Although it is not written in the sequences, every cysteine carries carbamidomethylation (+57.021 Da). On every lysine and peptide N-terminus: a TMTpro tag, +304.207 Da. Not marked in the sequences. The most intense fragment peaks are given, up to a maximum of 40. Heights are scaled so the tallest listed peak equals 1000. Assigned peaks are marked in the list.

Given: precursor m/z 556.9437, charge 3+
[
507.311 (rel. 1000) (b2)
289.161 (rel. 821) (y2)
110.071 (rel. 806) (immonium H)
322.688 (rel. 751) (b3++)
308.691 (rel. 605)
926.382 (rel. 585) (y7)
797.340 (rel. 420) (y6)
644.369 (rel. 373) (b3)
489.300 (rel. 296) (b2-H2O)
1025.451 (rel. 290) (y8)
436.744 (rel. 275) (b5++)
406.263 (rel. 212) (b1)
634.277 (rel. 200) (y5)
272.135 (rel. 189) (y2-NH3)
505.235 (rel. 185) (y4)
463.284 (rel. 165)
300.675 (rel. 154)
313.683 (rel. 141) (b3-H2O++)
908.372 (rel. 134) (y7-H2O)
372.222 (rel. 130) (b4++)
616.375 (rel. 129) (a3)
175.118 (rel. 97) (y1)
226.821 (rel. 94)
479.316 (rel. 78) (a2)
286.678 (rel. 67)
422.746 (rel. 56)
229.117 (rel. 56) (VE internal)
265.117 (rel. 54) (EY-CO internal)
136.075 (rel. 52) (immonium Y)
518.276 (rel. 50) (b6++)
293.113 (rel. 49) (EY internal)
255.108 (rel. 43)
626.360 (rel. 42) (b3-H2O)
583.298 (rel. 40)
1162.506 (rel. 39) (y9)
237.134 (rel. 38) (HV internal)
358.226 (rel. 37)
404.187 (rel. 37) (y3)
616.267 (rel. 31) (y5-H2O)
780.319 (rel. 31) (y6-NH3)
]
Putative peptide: TTHVEYETDNR
Assignment confidence: 99%
Mods: only the fixed ones
Molecular formula: C64[13C]7H110N18[15N]2O26
Error: +1.0 ppm
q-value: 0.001
From protein: Elongation factor Tu (tuf, Q6MJ00)
Neutral mass: 1667.809 Da
Order not fixed by the main ion series: none

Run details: Digestion was done with trypsin. Acquired on Orbitrap Fusion Lumos.